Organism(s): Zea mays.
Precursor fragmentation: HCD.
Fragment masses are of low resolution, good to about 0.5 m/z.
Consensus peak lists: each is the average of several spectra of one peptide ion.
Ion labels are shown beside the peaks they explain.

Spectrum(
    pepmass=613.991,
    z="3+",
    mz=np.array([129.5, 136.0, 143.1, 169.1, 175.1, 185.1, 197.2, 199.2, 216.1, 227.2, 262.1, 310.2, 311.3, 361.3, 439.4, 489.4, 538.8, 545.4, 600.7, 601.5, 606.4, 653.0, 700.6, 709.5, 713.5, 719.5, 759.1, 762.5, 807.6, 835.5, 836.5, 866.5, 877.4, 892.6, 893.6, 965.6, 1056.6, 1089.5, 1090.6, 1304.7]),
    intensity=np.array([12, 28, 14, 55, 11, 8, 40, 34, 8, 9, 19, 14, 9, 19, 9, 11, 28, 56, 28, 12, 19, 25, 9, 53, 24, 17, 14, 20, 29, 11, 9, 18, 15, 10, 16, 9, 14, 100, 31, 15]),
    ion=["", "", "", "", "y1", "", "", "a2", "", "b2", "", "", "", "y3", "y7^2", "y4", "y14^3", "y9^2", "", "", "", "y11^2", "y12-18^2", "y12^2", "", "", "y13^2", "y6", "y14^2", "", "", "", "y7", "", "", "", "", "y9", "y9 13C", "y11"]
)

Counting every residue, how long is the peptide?
16 residues long.

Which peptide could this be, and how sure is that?
IIPVLSQPDDSWKGER [0.99]

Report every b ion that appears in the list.
b2.

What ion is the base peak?
m/z: 1089.5 | Ion: y9 | Description: the last 9 residues (PDDSWKGER), charge 1+